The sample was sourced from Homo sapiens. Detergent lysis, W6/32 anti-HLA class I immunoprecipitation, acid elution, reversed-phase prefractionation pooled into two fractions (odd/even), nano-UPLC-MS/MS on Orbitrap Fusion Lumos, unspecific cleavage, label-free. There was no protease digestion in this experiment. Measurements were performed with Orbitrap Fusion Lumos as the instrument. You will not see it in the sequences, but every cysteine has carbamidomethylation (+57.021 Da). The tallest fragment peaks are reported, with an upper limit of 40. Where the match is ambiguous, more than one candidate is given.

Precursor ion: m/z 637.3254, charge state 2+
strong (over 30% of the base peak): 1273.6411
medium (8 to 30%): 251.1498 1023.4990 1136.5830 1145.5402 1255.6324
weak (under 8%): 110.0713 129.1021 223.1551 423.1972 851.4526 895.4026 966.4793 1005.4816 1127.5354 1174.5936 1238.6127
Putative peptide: HLGDFHRTYK
Certainty: 0.99
Calculated monoisotopic mass: 1272.6364 Da
Error: -0.1 ppm
Matched intensity: 86%
Backbone bonds with an ion: 5 of 9
Protein: Proteasome inhibitor PI31 subunit (PSMF1, Q92530)
Species: Homo sapiens
Observed mass: 1272.636 Da
Order taken from the database: F5-Y9
What each peak is: 1273.6411: parent | 1023.4990: y_8 | 1136.5830: y_9 | 251.1498: b_2 | 223.1551: a_2 | 851.4526: y_6 | 110.0713: imm. H | 1127.5354: b_9 | 129.1021: y_1-H2O | 423.1972: b_4 | 1005.4816: y_8-H2O | 966.4793: y_7